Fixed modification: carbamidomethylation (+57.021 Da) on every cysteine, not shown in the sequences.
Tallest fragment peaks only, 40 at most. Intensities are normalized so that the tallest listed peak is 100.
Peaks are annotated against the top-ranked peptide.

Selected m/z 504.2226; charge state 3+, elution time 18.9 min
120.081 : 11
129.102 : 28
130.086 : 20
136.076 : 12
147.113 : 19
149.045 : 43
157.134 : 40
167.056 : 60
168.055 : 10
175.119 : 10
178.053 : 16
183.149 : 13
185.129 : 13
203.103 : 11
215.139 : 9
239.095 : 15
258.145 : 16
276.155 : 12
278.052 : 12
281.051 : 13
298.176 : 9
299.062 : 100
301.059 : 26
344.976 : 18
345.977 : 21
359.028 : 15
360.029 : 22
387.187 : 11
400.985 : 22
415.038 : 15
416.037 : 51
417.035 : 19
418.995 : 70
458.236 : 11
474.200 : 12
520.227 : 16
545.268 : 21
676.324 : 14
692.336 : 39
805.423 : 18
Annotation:
ion	m/z
y1+ +K	147.113
y2+ +E	276.155
y3++ +E	203.103
y4+ +D	520.227
b2+ +AL	185.129
b6+	676.324
y1-H2O+	129.102
y1-NH3+	130.086
y2-H2O+	258.145
y3-H2O+	387.187
a2+	157.134
Candidate peptides:
1. ALQPLEEGEDEEK with an aluminium ion in place of three protons (+23.958 Da) (unlocalised) (fairly confident)
Protein match: Major vault protein (MVP, Q14764)
Species: Homo sapiens
Precursor neutral mass: 1509.646 Da

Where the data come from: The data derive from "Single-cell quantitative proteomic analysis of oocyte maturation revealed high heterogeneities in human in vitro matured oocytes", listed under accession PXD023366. Species: Homo sapiens. Experimental condition: material: oocyte (single cell); time: metaphase II; treatment: in vitro maturation. The sample was digested using trypsin. These are HCD spectra acquired on Q Exactive HF.